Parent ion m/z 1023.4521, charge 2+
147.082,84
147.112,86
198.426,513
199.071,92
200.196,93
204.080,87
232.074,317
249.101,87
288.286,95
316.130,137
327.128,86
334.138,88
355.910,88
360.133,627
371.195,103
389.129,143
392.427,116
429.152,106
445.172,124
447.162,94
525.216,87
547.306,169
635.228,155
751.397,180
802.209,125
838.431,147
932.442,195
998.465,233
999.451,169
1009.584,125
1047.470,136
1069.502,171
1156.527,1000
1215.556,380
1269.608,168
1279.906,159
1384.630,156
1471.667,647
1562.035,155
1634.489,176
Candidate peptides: {"C[+57.0215]AQSQSDISAC[+57.0215]SGFSEALK": "90%"}
Formula: C82H132N24O33S2 | Bond coverage: 13 of 18 | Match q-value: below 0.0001 | From protein: CHCH domain-containing protein (G4VB03) | Organism: Schistosoma mansoni | Neutral mass: 2044.890 Da
Fragment annotation:
147.082,84 (n/a)
147.112,86 (y1)
198.426,513 (n/a)
199.071,92 (n/a)
200.196,93 (n/a)
204.080,87 (a2)
232.074,317 (b2)
249.101,87 (n/a)
288.286,95 (n/a)
316.130,137 (n/a)
327.128,86 (n/a)
334.138,88 (n/a)
355.910,88 (n/a)
360.133,627 (b3)
371.195,103 (n/a)
389.129,143 (n/a)
392.427,116 (n/a)
429.152,106 (b4-H2O)
445.172,124 (n/a)
447.162,94 (b4)
525.216,87 (n/a)
547.306,169 (y5)
635.228,155 (n/a)
751.397,180 (y7)
802.209,125 (n/a)
838.431,147 (y8)
932.442,195 (n/a)
998.465,233 (y9)
999.451,169 (n/a)
1009.584,125 (n/a)
1047.470,136 (n/a)
1069.502,171 (y10)
1156.527,1000 (y11)
1215.556,380 (n/a)
1269.608,168 (y12)
1279.906,159 (n/a)
1384.630,156 (y13)
1471.667,647 (y14)
1562.035,155 (n/a)
1634.489,176 (n/a)

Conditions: Species sampled: Schistosoma mansoni. The sample: material: esophageal fragment of adult worm; time: adult, 45 days after mouse infection. Protease used: trypsin. The data come from Q Exactive HF.